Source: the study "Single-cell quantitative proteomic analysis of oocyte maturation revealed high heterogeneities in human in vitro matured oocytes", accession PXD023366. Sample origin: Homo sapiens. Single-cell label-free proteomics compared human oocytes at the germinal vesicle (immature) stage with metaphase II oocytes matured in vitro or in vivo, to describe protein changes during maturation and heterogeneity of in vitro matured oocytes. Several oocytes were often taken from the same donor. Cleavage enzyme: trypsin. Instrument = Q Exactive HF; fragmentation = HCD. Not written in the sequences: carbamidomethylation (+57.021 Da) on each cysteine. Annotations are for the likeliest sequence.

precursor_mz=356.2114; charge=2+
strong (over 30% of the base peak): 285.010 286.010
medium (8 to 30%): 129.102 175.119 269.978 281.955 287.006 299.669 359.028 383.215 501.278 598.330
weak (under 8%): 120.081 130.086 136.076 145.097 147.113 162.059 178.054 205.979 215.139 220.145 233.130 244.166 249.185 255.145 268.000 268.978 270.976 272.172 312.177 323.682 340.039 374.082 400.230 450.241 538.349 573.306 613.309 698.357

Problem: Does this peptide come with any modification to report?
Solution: Negative.

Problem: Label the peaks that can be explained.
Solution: 299.669 (y6 2+), 501.278 (y5), 598.330 (y6), 175.119 (y1), 272.172 (y2), 255.145 (y2-NH3)

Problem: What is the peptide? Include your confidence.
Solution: LPAASPR
Match confidence: 90%
Alternative assignments: none close